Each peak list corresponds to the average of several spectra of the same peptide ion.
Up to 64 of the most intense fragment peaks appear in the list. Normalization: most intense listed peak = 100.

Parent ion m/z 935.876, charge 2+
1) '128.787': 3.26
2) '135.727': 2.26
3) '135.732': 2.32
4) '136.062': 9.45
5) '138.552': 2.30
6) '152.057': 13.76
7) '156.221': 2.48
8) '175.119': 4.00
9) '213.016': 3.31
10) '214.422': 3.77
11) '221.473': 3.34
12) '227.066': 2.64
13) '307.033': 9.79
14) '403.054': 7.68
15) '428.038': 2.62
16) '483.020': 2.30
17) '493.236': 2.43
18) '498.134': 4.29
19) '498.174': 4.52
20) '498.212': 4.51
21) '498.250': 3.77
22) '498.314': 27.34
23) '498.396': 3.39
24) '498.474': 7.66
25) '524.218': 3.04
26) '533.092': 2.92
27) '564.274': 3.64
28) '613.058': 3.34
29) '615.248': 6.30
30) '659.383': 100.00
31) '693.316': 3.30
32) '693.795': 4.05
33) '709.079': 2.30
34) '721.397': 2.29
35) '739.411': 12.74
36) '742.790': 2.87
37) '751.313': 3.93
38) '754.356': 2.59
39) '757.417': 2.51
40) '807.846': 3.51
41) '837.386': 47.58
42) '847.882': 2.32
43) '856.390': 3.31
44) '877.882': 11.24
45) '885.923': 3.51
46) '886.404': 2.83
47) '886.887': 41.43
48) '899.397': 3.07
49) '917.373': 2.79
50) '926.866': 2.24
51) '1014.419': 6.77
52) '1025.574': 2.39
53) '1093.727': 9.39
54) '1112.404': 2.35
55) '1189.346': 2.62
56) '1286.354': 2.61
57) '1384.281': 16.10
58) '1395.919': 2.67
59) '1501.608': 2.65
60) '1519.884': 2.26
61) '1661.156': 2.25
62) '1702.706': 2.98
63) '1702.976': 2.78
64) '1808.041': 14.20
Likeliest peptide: ASIDGSDLDS[+79.9663]HEASSGSR
Confidence in the match: 0.95
Alternative assignments: ASIDGS[+79.9663]DLDSHEASSGSR - 0.05
These differ only in where the modification sits.
Mods: phosphorylation on S10
Elemental formula: C69H112N23O36P
Theoretical neutral mass: 1869.7378 Da
Matched intensity: 18%
Protein: Protein TraG (traG, P33790)
Species: Escherichia coli
Stretches of unproven order: A1-D4, G5-L8, D9-H11, S14-S17
Assigned peaks (first sequence): 175.12 y1, 493.24 y5, 564.27 y6, 693.32 y7, 693.80 y14-H3PO4²⁺, 742.79 y14²⁺, 751.31 y15-H3PO4²⁺, 807.85 y16-H3PO4²⁺, 886.89 precursor-H3PO4²⁺, 899.40 y9-H3PO4, 926.87 precursor-H2O²⁺, 1014.42 y10-H3PO4, 1112.40 y10, 1501.61 y15-H3PO4

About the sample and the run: Sample species: Escherichia coli. Tandem mass spectra were obtained by HCD.